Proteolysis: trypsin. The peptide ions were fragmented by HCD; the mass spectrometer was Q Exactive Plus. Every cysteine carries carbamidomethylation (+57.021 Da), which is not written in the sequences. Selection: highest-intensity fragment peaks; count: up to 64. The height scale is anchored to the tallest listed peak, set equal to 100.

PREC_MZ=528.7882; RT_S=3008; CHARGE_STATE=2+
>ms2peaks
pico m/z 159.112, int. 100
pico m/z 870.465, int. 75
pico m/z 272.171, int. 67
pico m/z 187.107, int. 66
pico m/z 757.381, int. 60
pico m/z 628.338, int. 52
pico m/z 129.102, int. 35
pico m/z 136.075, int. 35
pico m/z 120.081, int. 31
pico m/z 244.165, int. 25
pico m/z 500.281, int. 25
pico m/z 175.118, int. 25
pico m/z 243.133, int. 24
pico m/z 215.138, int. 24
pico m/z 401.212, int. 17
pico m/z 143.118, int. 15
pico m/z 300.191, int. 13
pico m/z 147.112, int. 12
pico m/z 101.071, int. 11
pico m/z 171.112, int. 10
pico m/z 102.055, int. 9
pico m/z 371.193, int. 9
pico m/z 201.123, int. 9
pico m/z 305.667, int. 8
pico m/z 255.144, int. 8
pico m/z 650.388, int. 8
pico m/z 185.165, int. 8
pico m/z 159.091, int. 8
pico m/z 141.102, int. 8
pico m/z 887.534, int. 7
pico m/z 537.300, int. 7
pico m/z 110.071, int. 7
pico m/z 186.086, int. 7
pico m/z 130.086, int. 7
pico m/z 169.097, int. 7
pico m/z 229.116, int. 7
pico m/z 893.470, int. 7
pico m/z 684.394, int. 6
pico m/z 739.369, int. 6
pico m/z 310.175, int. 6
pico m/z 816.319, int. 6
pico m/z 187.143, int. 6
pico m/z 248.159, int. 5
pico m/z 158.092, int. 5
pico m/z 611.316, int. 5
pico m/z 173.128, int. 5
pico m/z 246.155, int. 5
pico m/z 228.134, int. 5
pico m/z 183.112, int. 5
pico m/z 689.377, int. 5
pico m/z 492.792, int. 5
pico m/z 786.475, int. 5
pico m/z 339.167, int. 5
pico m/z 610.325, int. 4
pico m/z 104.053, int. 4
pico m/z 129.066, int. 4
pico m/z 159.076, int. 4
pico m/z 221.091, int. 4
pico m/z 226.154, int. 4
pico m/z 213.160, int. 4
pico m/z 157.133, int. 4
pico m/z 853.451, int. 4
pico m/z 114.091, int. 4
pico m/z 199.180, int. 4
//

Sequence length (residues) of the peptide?
Peptide length = 9 residues.

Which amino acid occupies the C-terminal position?
Arginine, i.e. R.

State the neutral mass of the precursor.
1055.562 Da [(m/z − 1.00728) × 2].

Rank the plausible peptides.
SVLEQVEPR (confidence 0.99)

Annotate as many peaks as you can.
m/z 101.071: imm(Q)
m/z 102.055: imm(E)
m/z 158.092: y1-17
m/z 159.112: a2
m/z 169.097: b2-18
m/z 175.118: y1
m/z 185.165: int(VL-28)
m/z 187.107: b2
m/z 201.123: int(VE-28)
m/z 213.160: int(VL)
m/z 215.138: int(LE-28)
m/z 228.134: int(QV)
m/z 229.116: int(VE)
m/z 243.133: int(LE)
m/z 255.144: y2-17
m/z 272.171: y2
m/z 300.191: b3
m/z 305.667: y5-18^2
m/z 371.193: int(LEQ)
m/z 401.212: y3
m/z 500.281: y4
m/z 610.325: y5-18
m/z 611.316: y5-17
m/z 628.338: y5
m/z 739.369: y6-18
m/z 757.381: y6
m/z 870.465: y7

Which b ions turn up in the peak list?
b2 and b3.

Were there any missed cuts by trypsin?
None present.